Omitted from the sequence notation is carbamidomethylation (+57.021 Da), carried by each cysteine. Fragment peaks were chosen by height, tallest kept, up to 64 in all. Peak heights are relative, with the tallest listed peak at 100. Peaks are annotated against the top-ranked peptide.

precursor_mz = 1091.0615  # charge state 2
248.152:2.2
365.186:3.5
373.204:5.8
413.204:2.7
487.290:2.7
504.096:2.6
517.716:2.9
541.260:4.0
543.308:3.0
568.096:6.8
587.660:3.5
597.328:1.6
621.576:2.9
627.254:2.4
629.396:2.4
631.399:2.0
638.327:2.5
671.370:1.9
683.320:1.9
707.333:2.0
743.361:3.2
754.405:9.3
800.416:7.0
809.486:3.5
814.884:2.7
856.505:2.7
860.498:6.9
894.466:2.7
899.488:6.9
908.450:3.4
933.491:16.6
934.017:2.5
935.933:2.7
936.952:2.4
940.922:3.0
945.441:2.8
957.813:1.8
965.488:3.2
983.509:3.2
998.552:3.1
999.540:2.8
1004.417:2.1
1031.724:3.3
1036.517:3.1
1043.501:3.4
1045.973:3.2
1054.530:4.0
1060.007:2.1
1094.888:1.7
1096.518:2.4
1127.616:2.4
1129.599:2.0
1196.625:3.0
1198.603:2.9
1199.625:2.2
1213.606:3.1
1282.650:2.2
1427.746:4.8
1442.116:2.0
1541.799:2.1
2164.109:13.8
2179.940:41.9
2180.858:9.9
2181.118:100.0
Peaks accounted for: 373.204 -> y3; 543.308 -> y5; 671.370 -> y6; 800.416 -> y7; 899.488 -> y8; 998.552 -> y9; 1127.616 -> y10; 1427.746 -> y14; 933.491 -> y18++; 413.204 -> b4; 754.405 -> b7; 983.509 -> b10; 1054.530 -> b11; 1282.650 -> b13; 894.466 -> b9-H2O; 965.488 -> b10-H2O; 1036.517 -> b11-H2O; 2181.118 -> precursor; 597.328 -> internal PVELSA
Top candidate: VSEPVELSAAAEVVEQGLPEK (99%)
Modifications: none; Molecular formula: C95H157N23O35; Calculated monoisotopic mass: 2180.1212 Da; Mass error: -5.9 ppm; Explained intensity: 50%; Bond coverage: 11 of 20; Protein: Eukaryotic translation initiation factor 5B (EIF5B, F1N6Y7); Position in protein: 463-483; Protein's organism: Bos taurus; Measured neutral mass: 2180.108 Da

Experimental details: The sample was sourced from Bos taurus. Sample details: strain: Holstein (donor dams); material: pooled embryos; setting: developed in vivo; time: blastocyst. Protein cleavage by trypsin. Tandem mass spectra were obtained on timsTOF Pro.